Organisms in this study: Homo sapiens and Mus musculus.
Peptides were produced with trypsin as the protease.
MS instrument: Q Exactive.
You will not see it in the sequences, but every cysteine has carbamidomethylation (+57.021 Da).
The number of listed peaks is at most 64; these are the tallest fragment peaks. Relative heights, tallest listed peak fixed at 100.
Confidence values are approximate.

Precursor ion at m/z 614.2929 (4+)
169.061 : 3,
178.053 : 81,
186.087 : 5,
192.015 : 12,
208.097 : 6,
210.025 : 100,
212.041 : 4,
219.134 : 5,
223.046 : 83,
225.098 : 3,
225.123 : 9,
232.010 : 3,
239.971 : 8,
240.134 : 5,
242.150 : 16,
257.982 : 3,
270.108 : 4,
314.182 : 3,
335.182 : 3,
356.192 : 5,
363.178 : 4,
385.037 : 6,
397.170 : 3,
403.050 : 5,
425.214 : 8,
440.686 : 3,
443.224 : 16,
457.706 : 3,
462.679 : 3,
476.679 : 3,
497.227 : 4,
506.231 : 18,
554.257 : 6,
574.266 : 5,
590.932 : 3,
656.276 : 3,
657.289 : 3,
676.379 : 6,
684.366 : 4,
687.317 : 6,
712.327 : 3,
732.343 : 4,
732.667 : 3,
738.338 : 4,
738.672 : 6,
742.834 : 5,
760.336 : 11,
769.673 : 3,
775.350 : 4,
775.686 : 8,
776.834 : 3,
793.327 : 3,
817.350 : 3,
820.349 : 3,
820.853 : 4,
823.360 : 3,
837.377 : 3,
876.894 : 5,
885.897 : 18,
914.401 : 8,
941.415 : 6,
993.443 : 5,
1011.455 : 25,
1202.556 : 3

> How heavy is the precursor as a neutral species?
2453.142 Da = 4 × (m/z − 1.00728).

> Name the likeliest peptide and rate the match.
1. LQGQKEPGDQGPAHPPGADMSHSL: near certain

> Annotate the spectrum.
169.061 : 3 [?],
178.053 : 81 [?],
186.087 : 5 [?],
192.015 : 12 [?],
208.097 : 6 [?],
210.025 : 100 [?],
212.041 : 4 [?],
219.134 : 5 [y2],
223.046 : 83 [?],
225.098 : 3 [?],
225.123 : 9 [b2-NH3],
232.010 : 3 [?],
239.971 : 8 [?],
240.134 : 5 [?],
242.150 : 16 [b2],
257.982 : 3 [?],
270.108 : 4 [PGD internal],
314.182 : 3 [GQK internal],
335.182 : 3 [?],
356.192 : 5 [y3],
363.178 : 4 [GPAH internal],
385.037 : 6 [?],
397.170 : 3 [?],
403.050 : 5 [?],
425.214 : 8 [y4-H2O],
440.686 : 3 [?],
443.224 : 16 [y4],
457.706 : 3 [y9 2+],
462.679 : 3 [?],
476.679 : 3 [?],
497.227 : 4 [y10-H2O 2+],
506.231 : 18 [y10 2+],
554.257 : 6 [?],
574.266 : 5 [y5],
590.932 : 3 [y18 3+],
656.276 : 3 [?],
657.289 : 3 [?],
676.379 : 6 [?],
684.366 : 4 [b6],
687.317 : 6 [y14 2+],
712.327 : 3 [?],
732.343 : 4 [?],
732.667 : 3 [?],
738.338 : 4 [y22 3+],
738.672 : 6 [y22 3+ iso1],
742.834 : 5 [y15-NH3 2+],
760.336 : 11 [y7],
769.673 : 3 [?],
775.350 : 4 [?],
775.686 : 8 [?],
776.834 : 3 [?],
793.327 : 3 [?],
817.350 : 3 [y8],
820.349 : 3 [?],
820.853 : 4 [?],
823.360 : 3 [?],
837.377 : 3 [y17 2+],
876.894 : 5 [y18-H2O 2+],
885.897 : 18 [y18 2+],
914.401 : 8 [y9],
941.415 : 6 [y19-H2O 2+],
993.443 : 5 [y10-H2O],
1011.455 : 25 [y10],
1202.556 : 3 [?]

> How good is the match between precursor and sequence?
Referenced to the computed m/z of 614.2921, the error is +1.3 ppm.